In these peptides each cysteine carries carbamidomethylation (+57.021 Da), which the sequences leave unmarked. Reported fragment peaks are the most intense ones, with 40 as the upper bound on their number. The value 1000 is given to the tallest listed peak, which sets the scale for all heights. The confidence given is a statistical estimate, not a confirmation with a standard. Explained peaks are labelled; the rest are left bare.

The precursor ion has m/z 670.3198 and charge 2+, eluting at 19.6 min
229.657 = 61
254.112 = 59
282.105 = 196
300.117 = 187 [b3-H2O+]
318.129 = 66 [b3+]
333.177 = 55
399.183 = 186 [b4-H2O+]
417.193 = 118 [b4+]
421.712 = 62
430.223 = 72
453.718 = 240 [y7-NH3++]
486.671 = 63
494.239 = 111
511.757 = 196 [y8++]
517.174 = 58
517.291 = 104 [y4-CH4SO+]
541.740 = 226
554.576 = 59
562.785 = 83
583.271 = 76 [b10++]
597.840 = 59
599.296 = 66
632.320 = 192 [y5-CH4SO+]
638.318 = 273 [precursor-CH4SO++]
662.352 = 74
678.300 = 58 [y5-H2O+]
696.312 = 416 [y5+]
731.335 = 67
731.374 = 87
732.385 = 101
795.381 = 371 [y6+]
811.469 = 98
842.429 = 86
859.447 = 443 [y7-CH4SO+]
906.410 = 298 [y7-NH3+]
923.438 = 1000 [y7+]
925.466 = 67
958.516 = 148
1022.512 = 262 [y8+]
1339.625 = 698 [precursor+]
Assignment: DTTVQVDMM(+15.99)KR [tentative] / DTTVQVDM(+15.99)MKR [tentative]
Localization is not certain.
Observed mass: 1338.625 Da

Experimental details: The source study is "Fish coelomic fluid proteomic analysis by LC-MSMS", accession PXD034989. The protein sample was treated with trypsin for digestion. The instrument used was timsTOF Pro.